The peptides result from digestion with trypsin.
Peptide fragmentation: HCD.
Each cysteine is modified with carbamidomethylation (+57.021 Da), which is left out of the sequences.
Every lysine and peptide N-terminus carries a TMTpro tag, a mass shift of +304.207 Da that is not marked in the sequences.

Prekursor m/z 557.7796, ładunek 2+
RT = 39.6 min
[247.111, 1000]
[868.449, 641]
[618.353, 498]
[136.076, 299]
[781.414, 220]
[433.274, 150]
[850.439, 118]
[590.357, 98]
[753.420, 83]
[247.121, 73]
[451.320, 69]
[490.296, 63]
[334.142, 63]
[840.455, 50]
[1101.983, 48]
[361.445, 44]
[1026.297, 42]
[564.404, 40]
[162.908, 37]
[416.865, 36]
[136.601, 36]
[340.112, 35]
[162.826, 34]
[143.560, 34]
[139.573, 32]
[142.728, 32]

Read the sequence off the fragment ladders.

Neutral mass 1113.545 Da (precursor m/z 557.7796, 2+).

We read the b series from the N-terminus, starting from a proton (1.007):
b1 433.274: +432.267 = Q with the terminal +304.21
b2 490.296: +57.022 = G
b3 618.353: +128.057 = Q
b4 781.414: +163.061 = Y
b5 868.449: +87.035 = S
What remains between the final b ion and the whole peptide (MH+, less water)? 228.09 = possibly D + L/I, or E + V, or M + P, or N + N

Combined: QGQYS[228.09 Da]. These steps give only the mass of each gap.

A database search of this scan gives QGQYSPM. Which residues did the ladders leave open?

- PM: calculated 228.093, observed 228.09
The peptide's calculated mass is 1113.545 Da.

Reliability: 95%
Peak identities: 136.076 -> imm Y, 247.111 -> y(2), 334.142 -> y(3), 433.274 -> b(1), 490.296 -> b(2), 590.357 -> a(3), 618.353 -> b(3), 753.420 -> a(4), 781.414 -> b(4), 840.455 -> a(5), 850.439 -> b(5)-H2O, 868.449 -> b(5)